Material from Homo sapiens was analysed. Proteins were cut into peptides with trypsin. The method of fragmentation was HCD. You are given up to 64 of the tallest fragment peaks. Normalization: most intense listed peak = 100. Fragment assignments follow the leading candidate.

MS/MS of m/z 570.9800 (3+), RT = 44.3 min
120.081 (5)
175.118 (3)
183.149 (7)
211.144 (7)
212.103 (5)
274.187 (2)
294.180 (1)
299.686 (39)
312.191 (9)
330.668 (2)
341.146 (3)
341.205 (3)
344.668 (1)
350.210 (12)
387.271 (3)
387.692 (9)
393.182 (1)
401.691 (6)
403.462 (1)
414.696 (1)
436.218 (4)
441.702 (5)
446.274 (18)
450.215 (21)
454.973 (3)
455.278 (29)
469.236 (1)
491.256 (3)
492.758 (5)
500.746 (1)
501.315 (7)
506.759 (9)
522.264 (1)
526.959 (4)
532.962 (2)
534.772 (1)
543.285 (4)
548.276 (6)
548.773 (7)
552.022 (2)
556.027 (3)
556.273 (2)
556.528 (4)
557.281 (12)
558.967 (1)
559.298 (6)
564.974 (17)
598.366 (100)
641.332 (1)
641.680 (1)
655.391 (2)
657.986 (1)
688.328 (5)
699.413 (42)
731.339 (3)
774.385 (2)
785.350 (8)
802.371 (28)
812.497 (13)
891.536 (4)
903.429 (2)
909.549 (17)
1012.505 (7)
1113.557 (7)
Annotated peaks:
  120.081 immonium F
  175.118 y_1+
  183.149 internal-PL-CO
  211.144 internal-PL
  212.103 b_2+
  274.187 y_2+
  294.180 internal-PLT-H2O
  299.686 y_5++
  312.191 internal-PLT
  341.146 b_3+
  341.205 y_6-H2O++
  350.210 y_6++
  387.271 y_3+
  401.691 b_7++
  441.702 b_8-NH3++
  446.274 y_8-H2O++
  450.215 b_8++
  455.278 y_8++
  469.236 b_4+
  501.315 y_4+
  506.759 b_9++
  532.962 y_14+++
  548.276 b_10-H2O++
  548.773 b_10-NH3++
  557.281 b_10++
  564.974 precursor-H2O+++
  598.366 y_5+
  688.328 internal-PEKDFA
  699.413 y_6+
  731.339 b_6+
  785.350 b_7-NH3+
  802.371 b_7+
  812.497 y_7+
  891.536 y_8-H2O+
  909.549 y_8+
  1012.505 b_9+
  1113.557 b_10+
Match: NPEKDFAPLTPNIVR (90%)
PTMs: none
Chemical formula: C77H123N21O23
Calculated monoisotopic mass: 1709.9101 Da
Bond coverage: 13 of 14
Taxon: Homo sapiens
Order taken from the database: D5-F6